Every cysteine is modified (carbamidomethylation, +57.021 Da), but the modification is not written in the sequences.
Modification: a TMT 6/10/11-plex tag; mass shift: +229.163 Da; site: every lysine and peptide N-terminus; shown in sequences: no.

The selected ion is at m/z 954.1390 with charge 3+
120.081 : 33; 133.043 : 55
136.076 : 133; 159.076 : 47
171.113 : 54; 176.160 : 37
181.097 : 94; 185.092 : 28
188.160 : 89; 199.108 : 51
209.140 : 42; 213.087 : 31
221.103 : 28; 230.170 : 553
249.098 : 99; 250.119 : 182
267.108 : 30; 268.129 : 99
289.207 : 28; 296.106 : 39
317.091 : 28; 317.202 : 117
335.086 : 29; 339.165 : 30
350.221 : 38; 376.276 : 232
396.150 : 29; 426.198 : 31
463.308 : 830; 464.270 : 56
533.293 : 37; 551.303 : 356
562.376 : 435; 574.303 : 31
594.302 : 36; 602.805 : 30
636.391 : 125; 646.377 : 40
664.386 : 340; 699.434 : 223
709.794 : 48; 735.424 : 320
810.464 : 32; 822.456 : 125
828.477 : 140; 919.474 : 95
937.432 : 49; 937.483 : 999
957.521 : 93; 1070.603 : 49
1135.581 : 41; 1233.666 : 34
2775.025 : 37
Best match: SFSIASDPTSASSCYLEEHVSK
Posterior probability: 99%
Modifications: only the fixed ones
Precursor error: -1.8 ppm
Explained intensity: 87%
Backbone bonds with an ion: 16 of 21
Assigned peaks: imm(F) 120.081, imm(C(cam)) 133.043, imm(Y) 136.076, internal AS 159.076, internal PT-CO 171.113, internal PT-H2O 181.097, internal DP-CO 185.092, internal PT 199.108, internal DP 213.087, cleaved tag 230.170, internal EH-H2O 249.098, internal EH 267.108, a1 289.207, b1 317.202, y4²⁺ 350.221, y1 376.276, internal EEH 396.150, y2 463.308, b2 464.270, b3-H2O 533.293, b3 551.303, y3 562.376, a4 636.391, b4-H2O 646.377, b4 664.386, y4 699.434, b5 735.424, y5-H2O 810.464, b6 822.456, y5 828.477, b7-H2O 919.474, b7 937.483, y6 957.521, y7 1070.603, b9 1135.581, y8 1233.666

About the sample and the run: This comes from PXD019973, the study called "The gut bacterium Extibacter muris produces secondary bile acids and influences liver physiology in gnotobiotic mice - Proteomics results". Taxonomy: Mus musculus. Sample details: material: liver. Digestion: trypsin. MS used: Q Exactive HF.